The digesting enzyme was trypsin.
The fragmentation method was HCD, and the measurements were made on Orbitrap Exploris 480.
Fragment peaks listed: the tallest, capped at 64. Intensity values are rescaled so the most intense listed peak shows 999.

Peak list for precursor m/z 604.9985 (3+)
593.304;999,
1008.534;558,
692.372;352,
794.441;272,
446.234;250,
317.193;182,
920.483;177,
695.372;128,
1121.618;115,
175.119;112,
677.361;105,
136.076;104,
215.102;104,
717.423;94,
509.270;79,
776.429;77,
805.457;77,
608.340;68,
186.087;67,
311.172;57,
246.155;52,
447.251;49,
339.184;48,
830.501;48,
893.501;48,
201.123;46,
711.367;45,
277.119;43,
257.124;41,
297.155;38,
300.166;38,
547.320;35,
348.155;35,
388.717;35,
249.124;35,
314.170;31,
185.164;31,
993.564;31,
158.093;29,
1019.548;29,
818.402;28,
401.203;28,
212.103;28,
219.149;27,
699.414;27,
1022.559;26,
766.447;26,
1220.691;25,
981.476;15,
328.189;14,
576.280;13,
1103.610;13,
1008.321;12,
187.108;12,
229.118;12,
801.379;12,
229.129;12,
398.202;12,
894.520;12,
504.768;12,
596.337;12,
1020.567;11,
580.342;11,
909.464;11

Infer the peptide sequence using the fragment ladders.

Precursor (3+) at m/z 604.9985: neutral mass 1811.974 Da.

y ladder, starting at 19.018 for water plus a proton, read from the C-terminus:
y1 175.119: +156.101 = R
y2 246.155: +71.036 = A
y3 317.193: +71.038 = A
y4 446.234: +129.041 = E
y5 593.304: +147.070 = F
y6 692.372: +99.068 = V
y7 805.457: +113.085 = L/I
y8 920.483: +115.026 = D
y9 1019.548: +99.065 = V
Gap between the last y ion and the whole peptide (MH+): 793.43 = an unassigned stretch

b fragments, read from the N-terminus, starting with one proton (1.007):
b? 509.270: +508.263 = an unassigned stretch
b? 608.340: +99.070 = V
b? 695.372: +87.032 = S
b? 794.441: +99.069 = V
b? 893.501: +99.060 = V
b? 1008.534: +115.033 = D
b? 1121.618: +113.084 = L/I
b? 1220.691: +99.073 = V

From these steps alone: <gap 508.263>VSVVDLVFEAAR. Mass does not tell L from I, so L stands for either.

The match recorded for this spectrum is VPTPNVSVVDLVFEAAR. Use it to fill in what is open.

Gap 508.263 -> VPTPN (508.265)
Whole peptide: calculated 1811.978 Da, measured 1811.974.

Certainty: 98%
Matched peaks:
y5: 593.304
b10: 1008.534
y6: 692.372
b8: 794.441
y4: 446.234
y3: 317.193
y8: 920.483
b7: 695.372
b11: 1121.618
y1: 175.119
b7-H2O: 677.361
VD internal: 215.102
b5: 509.270
b8-H2O: 776.429
y7: 805.457
b6: 608.340
PNV internal: 311.172
y2: 246.155
b9: 893.501
DL-CO internal: 201.123
FE internal: 277.119
y5++: 297.155
y3-NH3: 300.166
FEA internal: 348.155
FE-CO internal: 249.124
VVD internal: 314.170
y1-NH3: 158.093
y9: 1019.548
SVVD internal: 401.203
PN internal: 212.103
a8: 766.447
b12: 1220.691
VDL internal: 328.189
y5-NH3: 576.280
b11-H2O: 1103.610
VS internal: 187.108
DL internal: 229.118
y2-NH3: 229.129
PNVS internal: 398.202
PNVSVV internal: 596.337
a6: 580.342